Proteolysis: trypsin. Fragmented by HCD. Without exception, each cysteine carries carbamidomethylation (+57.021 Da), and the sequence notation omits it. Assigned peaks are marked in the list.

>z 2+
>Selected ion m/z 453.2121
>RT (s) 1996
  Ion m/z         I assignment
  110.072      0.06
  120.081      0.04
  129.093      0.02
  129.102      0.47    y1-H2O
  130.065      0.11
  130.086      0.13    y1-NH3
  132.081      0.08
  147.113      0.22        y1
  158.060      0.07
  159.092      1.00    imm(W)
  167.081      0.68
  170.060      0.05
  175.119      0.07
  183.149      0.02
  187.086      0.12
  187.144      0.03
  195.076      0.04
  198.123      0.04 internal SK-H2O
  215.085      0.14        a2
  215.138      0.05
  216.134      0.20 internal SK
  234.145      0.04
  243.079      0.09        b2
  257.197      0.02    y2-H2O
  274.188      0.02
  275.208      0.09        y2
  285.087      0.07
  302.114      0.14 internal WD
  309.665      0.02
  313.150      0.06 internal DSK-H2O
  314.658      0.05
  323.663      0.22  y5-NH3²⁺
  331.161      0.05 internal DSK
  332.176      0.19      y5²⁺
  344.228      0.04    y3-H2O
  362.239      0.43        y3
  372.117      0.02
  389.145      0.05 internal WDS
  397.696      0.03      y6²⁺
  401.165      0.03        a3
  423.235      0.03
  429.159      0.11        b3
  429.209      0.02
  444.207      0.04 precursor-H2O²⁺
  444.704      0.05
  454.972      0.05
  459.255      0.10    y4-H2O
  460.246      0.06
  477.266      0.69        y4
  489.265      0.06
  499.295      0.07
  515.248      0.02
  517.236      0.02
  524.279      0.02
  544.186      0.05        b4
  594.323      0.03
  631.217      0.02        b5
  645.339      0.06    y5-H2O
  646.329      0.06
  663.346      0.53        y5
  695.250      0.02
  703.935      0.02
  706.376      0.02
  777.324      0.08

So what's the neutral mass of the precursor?
904.410 Da = 2 × (m/z − 1.00728).

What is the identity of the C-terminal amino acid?
K, that is, lysine.

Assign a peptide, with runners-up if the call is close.
- [-17.0265]-QMWDSKK (prob. 0.99)

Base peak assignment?
The peak at m/z 159.092 belongs to imm(W), i.e. the immonium ion of tryptophan.

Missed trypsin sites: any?
The enzyme failed to cut after K6, giving a count of 1.